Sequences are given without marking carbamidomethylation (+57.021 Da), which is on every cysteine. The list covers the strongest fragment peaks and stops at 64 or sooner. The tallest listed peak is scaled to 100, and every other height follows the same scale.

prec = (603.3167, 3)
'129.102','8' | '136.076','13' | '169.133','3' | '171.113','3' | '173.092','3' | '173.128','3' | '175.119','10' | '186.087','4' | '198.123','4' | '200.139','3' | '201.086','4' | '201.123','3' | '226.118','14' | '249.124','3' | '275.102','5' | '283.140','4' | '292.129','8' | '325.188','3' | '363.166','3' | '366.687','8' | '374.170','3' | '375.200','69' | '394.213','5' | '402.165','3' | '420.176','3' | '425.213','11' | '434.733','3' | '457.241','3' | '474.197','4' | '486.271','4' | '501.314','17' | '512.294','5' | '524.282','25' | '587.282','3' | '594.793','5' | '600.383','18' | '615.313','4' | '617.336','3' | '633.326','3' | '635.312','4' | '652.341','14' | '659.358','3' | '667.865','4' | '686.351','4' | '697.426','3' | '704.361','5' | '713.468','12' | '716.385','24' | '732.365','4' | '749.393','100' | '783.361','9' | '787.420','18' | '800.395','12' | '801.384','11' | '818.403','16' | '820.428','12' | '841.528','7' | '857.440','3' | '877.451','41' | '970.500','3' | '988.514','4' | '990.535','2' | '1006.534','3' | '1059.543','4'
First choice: EFKVEANIGAPQVSYR
Reliability: very strong
Calculated mass: 1806.9264 Da
Intensity explained: 68%
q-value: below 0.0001
Neutral mass: 1806.928 Da
Ion assignments: 749.39: y6, 375.20: y6++, 877.45: y8, 524.28: y4, 818.40: b7, 652.34: y5, 226.12: internal-PQ, 136.08: imm Y, 820.43: y7, 800.40: b7-H2O, 801.38: b7-NH3, 425.21: y3, 175.12: y1, 366.69: y6-NH3++, 704.36: b6, 686.35: b6-H2O, 486.27: b4-H2O, 732.37: y6-NH3, 988.51: b9, 635.31: y5-NH3, 201.09: internal-EA, 615.31: b5-H2O, 1059.54: b10, 186.09: internal-AN, 198.12: internal-PQ-CO, 457.24: b8-H2O++, 325.19: internal-PQV, 970.50: b9-H2O, 171.11: internal-IG, 249.12: a2, 173.09: internal-EA-CO, 633.33: b5, 990.54: y9

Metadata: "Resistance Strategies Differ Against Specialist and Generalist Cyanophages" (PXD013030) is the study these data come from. The digesting enzyme was trypsin. Run on Q Exactive, fragmented with HCD.